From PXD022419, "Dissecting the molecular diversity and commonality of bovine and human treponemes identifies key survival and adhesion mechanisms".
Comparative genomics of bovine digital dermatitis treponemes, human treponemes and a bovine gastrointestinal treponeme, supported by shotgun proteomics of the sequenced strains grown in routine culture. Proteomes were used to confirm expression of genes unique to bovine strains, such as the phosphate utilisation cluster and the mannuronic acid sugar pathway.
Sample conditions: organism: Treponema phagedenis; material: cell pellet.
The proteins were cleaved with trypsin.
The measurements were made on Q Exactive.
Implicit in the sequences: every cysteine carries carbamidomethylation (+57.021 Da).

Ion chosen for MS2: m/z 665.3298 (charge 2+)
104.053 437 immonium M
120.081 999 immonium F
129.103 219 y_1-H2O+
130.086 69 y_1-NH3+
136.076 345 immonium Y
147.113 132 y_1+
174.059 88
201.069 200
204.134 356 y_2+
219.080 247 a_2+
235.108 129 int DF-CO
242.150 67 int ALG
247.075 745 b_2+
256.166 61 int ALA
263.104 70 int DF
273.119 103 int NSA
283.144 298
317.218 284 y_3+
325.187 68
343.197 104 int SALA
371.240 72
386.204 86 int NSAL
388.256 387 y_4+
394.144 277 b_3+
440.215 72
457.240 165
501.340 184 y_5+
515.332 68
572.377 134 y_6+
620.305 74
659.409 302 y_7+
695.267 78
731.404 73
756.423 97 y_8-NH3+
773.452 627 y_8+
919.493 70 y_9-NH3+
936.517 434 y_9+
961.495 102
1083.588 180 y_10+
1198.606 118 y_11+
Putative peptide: MDFYNSALALGK (confident, 99%)
Mods: none; Molecular formula: C60H92N14O18S; Calculated mass: 1328.6435 Da; Mass error: +1.2 ppm; Backbone bonds with an ion: 11 of 11; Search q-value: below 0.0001; From protein: Ribosomal silencing factor RsfS (rsfS, A0A0B7GYD0); Neutral mass: 1328.645 Da; Order not fixed by the main ion series: none